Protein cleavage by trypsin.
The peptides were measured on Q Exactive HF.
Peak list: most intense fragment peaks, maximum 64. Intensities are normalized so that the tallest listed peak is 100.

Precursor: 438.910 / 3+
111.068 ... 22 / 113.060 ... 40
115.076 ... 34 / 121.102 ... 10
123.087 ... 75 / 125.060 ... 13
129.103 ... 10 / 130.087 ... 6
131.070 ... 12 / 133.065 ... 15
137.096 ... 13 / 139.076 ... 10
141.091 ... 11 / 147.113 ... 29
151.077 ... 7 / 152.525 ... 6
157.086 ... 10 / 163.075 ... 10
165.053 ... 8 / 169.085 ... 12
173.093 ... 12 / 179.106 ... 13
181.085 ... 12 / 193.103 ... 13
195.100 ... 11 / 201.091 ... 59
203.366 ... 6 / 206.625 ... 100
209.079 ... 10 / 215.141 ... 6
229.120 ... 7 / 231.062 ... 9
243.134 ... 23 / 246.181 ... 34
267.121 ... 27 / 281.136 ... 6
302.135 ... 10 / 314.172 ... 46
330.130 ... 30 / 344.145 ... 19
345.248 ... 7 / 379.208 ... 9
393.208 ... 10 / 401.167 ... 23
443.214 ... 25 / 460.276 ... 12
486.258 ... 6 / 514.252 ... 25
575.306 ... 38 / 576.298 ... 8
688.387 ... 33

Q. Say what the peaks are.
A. y1-H2O (129.10) | y1-NH3 (130.09) | y1 (147.11) | a2 (173.09) | b2 (201.09) | y2 (246.18) | b3 (314.17) | int DDV (330.13) | int IDD (344.15) | y3 (345.25) | b4 (443.21) | y4 (460.28) | a5 (486.26) | b5 (514.25) | y5 (575.31) | y6 (688.39)

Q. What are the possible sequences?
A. AEIEAIIDDVVK (confident)

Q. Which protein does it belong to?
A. DNA-directed RNA polymerase subunit Rpo1C (rpo1C, Q8U0M5), residues 42 to 53.

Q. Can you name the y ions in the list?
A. y1, y2, y3, y4, y5 and y6.